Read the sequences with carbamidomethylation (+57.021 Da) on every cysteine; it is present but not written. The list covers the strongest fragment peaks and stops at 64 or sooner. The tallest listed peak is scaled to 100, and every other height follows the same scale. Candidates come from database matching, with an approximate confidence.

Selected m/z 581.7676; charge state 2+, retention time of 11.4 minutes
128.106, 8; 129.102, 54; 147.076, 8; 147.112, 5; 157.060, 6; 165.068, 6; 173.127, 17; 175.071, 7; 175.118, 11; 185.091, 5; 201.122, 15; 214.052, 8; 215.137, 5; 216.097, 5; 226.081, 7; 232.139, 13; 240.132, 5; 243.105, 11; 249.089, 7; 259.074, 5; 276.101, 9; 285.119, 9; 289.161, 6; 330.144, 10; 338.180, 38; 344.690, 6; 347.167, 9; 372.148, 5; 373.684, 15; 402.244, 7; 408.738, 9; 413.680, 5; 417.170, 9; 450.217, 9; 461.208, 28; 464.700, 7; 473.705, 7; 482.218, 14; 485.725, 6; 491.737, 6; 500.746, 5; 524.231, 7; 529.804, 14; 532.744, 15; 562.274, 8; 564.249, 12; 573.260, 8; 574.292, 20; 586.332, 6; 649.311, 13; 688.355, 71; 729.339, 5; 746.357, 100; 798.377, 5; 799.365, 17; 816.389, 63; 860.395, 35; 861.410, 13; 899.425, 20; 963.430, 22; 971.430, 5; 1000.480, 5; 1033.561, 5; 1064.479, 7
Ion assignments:
| m/z | ion |
|---|---|
| 175.118 | y1 |
| 289.161 | y2 |
| 402.244 | y3 |
| 562.274 | y4 |
| 649.311 | y5 |
| 746.357 | y6 |
| 373.684 | y6^2 |
| 860.395 | y7 |
| 175.071 | b2 |
| 417.170 | b4 |
| 729.339 | y6-17 |
| 971.430 | y8-17 |
| 485.725 | y8-18^2 |
| 157.060 | b2-18 |
| 285.119 | b3-18 |
| 147.076 | a2 |
Top hit: SSQNPSCLNR - firm, 99%
Modified residues: only the fixed ones
Chemical formula: C44H75N17O18S
Calculated monoisotopic mass: 1161.5197 Da
Error: +0.8 ppm
Bonds covered: 8 of 9
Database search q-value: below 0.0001
Protein: Arf-GAP domain-containing protein (git-1, Q19467)
Order taken from the database: none

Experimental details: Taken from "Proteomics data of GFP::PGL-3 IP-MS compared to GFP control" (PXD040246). Derived from Caenorhabditis elegans. Experimental condition: material: embryos; treatment: heat stress (26 °C); extract: GFP-Trap immunoprecipitation. Enzyme: trypsin. The instrument was Orbitrap Exploris 480, and the fragmentation method was HCD.